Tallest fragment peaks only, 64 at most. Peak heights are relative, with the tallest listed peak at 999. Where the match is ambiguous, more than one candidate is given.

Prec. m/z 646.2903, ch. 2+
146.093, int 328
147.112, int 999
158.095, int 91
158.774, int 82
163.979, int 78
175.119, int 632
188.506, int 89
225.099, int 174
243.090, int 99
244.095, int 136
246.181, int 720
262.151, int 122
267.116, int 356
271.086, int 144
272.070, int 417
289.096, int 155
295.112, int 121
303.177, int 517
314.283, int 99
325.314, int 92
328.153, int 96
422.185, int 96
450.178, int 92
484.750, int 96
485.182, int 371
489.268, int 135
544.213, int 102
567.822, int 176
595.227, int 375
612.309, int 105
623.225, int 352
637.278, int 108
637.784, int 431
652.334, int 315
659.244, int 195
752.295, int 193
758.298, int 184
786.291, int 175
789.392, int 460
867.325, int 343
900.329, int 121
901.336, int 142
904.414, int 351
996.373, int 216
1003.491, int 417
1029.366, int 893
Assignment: QC(cam)VDHYNEVK
ID confidence: 0.99
Alternative assignments: none
Modified residues: carbamidomethylation on C2 | Matched intensity: 57% | Taxon: Homo sapiens | Precursor neutral mass: 1290.566 Da | Stretches of unproven order: Q1-C2, N7-E8
Fragment ions: 147.112 (y1); 244.095 (internal-NE); 246.181 (y2); 271.086 (b2-H2O); 272.070 (b2-NH3); 289.096 (b2); 450.178 (b7-H2O++); 485.182 (b4-H2O); 489.268 (y4); 544.213 (internal-HYNE); 623.225 (b5-NH3); 637.278 (precursor-H2O++); 637.784 (precursor-NH3++); 652.334 (y5); 786.291 (b6-NH3); 789.392 (y6); 900.329 (b7-NH3); 904.414 (y7); 1003.491 (y8); 1029.366 (b8-NH3)

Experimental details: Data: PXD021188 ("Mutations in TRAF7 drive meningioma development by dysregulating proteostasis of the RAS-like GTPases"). The sample analysed here came from Homo sapiens. Recorded for this sample: material: primary meningeal cells; extract: tryptic digest, total proteome. Proteins were cut into peptides with trypsin. Measured on Q Exactive HF.